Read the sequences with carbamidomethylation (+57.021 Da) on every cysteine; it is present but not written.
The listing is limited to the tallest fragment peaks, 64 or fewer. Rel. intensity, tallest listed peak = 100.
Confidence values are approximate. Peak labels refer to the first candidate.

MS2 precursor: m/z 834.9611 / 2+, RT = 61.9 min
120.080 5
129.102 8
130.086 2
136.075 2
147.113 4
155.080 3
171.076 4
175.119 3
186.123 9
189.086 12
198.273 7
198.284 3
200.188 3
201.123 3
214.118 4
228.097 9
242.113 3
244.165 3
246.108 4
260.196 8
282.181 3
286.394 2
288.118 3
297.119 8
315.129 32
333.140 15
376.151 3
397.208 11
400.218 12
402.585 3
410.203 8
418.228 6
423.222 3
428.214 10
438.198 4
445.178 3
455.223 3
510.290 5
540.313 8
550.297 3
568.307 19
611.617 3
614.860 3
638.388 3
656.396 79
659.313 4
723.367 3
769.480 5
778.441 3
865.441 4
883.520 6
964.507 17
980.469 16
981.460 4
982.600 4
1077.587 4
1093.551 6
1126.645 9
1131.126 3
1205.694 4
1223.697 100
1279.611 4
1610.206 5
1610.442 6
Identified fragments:
147.113  y(1) +K
260.196  y(2) +L
656.396  y(6)
769.480  y(7) +I
883.520  y(8) +N
1126.645  y(11) +GSV
1223.697  y(12) +P
189.086  b(2) +ST
246.108  b(3) +G
333.140  b(4) +S
129.102  y(1)-H2O
130.086  y(1)-NH3
638.388  y(6)-H2O
1205.694  y(12)-H2O
171.076  b(2)-H2O
228.097  b(3)-H2O
315.129  b(4)-H2O
428.214  b(5)-H2O
1093.551  b(12)-NH3
155.080  int PG
201.123  int SI
242.113  int PGS
282.181  int PLA
397.208  int PLAD
455.223  int PGSVN
510.290  int PLADL
568.307  int PGSVNI
Assignment: STGSIPGSVNIPLADLK
Estimated probability: 99%
Formula: C73H125N19O25
Monoisotopic mass: 1667.9094 Da
Bonds covered: 10 of 16
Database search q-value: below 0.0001
Protein match: Rhodanese domain-containing protein (G4V9X4)
Location: 99-115
Protein's organism: Schistosoma mansoni
Observed mass: 1667.908 Da
Probably mixed in: NVDM(ox)SEEM(ox)QQDAIDAATQAFEK [z=3] - b(2) 214.118, y(3) 423.222, y(6) 723.367, y(8) 865.441, y(9) 980.469, y(12) 1279.611

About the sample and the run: The sample comes from Schistosoma mansoni. The sample: material: esophageal fragment of adult worm; time: adult, 45 days after mouse infection. Proteins were digested with trypsin. The experiment used Q Exactive HF as its mass spectrometer.